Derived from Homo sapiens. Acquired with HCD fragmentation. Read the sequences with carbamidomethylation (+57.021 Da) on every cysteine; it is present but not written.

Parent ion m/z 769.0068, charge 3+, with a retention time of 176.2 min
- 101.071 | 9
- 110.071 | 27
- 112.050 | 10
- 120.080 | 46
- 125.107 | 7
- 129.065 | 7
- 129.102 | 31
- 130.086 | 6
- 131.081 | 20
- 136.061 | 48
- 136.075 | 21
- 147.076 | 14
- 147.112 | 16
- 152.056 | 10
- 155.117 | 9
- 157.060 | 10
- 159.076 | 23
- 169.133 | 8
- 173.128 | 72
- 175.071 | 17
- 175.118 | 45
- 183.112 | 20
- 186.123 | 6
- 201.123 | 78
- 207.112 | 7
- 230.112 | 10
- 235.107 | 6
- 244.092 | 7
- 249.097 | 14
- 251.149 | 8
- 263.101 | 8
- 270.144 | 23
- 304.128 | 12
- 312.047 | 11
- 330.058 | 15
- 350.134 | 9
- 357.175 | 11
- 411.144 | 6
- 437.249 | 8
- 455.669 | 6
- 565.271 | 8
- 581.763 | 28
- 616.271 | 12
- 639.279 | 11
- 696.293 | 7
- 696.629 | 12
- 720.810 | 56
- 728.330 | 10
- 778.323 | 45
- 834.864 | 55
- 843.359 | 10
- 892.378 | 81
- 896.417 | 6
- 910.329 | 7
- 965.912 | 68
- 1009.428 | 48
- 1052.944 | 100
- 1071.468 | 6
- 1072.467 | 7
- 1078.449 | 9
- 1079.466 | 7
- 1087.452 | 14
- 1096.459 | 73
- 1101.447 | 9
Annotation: imm Q (101.071), imm F (120.080), imm Y (136.075), SS-CO internal (147.076), SS-H2O internal (157.060), a2 (173.128), SS internal (175.071), y1 (175.118), b2-H2O (183.112), b2 (201.123), SF-CO internal (207.112), SF internal (235.107), FD internal (263.101), b3-H2O (270.144), SFD internal (350.134), b4-H2O (357.175), y8^2+ (581.763), y4 (616.271), y9^2+ (639.279), y10^2+ (720.810), y11^2+ (778.323), y12^2+ (834.864), y13^2+ (892.378), y14^2+ (965.912), y15^2+ (1009.428), y16^2+ (1052.944), y17-H2O^2+ (1087.452), y17^2+ (1096.459)
Shortlist:
#1 LSSSFDLDYDFQRDYYDR (very strong)
Modified residues: none
Mass error: +0.6 ppm
Backbone bonds with an ion: 12 of 17
From protein: Heterogeneous nuclear ribonucleoproteins C1/C2 (HNRNPC, P07910)
Protein positions: 118-135
Measured neutral mass: 2303.999 Da